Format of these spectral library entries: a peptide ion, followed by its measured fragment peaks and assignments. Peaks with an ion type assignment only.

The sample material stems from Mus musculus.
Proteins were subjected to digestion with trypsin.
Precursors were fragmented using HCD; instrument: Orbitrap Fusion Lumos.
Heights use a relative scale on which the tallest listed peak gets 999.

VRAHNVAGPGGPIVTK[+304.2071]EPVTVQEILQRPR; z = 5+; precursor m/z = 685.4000
155.082: 109 int. GP
183.149: 138 int. PI-CO
211.144: 86 int. PI
212.103: 112 int. GPG
232.640: 70 b4++
272.172: 102 y2
289.662: 999 b5++
305.215: 56 cleaved tag
339.196: 379 b6++
374.715: 110 b7++
403.226: 111 b8++
422.240: 73 int. PGGPI
464.273: 345 b4
480.263: 54 b10++
508.773: 85 b11++
578.316: 263 b5
620.365: 55 y10++
649.391: 124 a6
663.402: 77 int. TK[+304.2071]E
666.401: 65 y14+++
666.734: 96 y14+++ 13C
677.385: 94 b6
700.082: 183 y15+++
718.424: 410 y12++
733.106: 176 y16+++
733.441: 270 y16+++ 13C
748.422: 208 b7
762.469: 67 int. VTK[+304.2071]E
770.799: 55 y17+++
777.446: 127 a8
782.947: 90 y13++
783.445: 96 y13++ 13C
803.152: 170 y18+++
803.486: 290 y18+++ 13C
805.444: 371 b8
822.159: 113 y19+++
841.166: 147 y20+++
873.517: 112 y21+++
873.851: 255 y21+++ 13C
892.526: 108 y22+++
892.858: 274 y22+++ 13C
1016.541: 119 b11
1021.595: 63 y8-H2O
1022.581: 58 y8-NH3
1049.622: 67 y15++
1435.844: 52 y12
ID confidence: 0.99